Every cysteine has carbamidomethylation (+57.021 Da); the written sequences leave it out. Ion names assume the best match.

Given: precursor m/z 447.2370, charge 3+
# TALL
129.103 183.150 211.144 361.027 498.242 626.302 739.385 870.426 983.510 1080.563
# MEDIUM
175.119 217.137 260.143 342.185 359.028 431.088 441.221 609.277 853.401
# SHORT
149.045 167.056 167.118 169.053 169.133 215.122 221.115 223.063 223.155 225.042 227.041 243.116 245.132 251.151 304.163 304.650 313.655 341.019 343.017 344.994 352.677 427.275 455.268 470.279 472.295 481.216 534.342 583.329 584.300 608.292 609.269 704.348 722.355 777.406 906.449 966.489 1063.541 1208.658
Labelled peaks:
175.119,y1
183.150,internal PL-CO
211.144,internal PL
217.137,internal LM-CO
221.115,y3^2+
243.116,b2-NH3
245.132,internal LM
260.143,b2
304.163,y2
304.650,y5-H2O^2+
313.655,y5^2+
342.185,internal PLM
441.221,y3
455.268,internal PLML
470.279,b4
481.216,y4-NH3
498.242,y4
583.329,internal PLMLQ
584.300,b5-NH3
608.292,y5-H2O
609.277,y5-NH3
626.302,y5
722.355,y6-NH3
739.385,y6
853.401,y7-NH3
870.426,y7
966.489,y8-NH3
983.510,y8
1063.541,y9-NH3
1080.563,y9
1208.658,y10
Top hit: MKPLMLQGHER
Est. probability: 0.99
Modifications: none; Elemental formula: C57H98N18O15S2; Monoisotopic mass: 1338.6900 Da; Precursor mass error: -0.7 ppm; Intensity explained: 70%; Order not fixed by the main ion series: none

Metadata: Species listed for the study: Spodoptera frugiperda and Trichoplusia ni. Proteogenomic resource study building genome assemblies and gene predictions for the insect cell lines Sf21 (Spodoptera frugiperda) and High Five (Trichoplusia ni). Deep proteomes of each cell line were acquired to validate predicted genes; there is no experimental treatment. The sample was digested using trypsin. Where isotope peaks gave a fragment's charge, it was converted to its singly charged m/z.